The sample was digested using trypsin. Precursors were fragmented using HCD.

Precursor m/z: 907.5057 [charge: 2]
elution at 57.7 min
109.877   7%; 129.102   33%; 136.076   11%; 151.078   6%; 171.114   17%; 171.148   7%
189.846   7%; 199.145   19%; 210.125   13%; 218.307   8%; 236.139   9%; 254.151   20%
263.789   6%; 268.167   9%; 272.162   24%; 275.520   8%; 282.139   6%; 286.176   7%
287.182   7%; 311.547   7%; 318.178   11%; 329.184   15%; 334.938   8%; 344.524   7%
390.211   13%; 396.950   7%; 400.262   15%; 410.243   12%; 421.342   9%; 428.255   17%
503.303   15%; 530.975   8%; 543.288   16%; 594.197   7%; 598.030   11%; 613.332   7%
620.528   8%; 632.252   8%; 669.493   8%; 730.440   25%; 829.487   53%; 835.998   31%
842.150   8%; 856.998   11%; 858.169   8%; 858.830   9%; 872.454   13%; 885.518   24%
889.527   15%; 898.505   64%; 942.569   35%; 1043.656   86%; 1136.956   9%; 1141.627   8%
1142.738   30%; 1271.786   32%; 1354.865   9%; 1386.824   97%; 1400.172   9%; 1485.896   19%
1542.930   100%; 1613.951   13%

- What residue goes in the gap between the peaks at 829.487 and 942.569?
  They sit 113.082 apart, and that matches leucine or isoleucine (L/I) (residue mass 113.084).

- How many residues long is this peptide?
  Residues: 16.

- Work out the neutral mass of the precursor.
  1812.997 Da, i.e. (m/z − 1.00728) × 2.

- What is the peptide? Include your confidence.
  [+42.0106]-TKGVDEVTIVNILTNR [99%]

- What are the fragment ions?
  390.21 -> y3 | 503.30 -> y4 | 730.44 -> y6 | 829.49 -> y7 | 942.57 -> y8 | 272.16 -> b2 | 329.18 -> b3 | 428.26 -> b4 | 543.29 -> b5 | 872.45 -> b8 | 254.15 -> b2-H2O | 410.24 -> b4-H2O | 898.51 -> precursor-H2O 2+

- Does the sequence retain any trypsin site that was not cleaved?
  1 altogether: after K2.

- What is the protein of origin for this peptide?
  Annexin A2 (ANXA2, P07355), residues 48 to 63.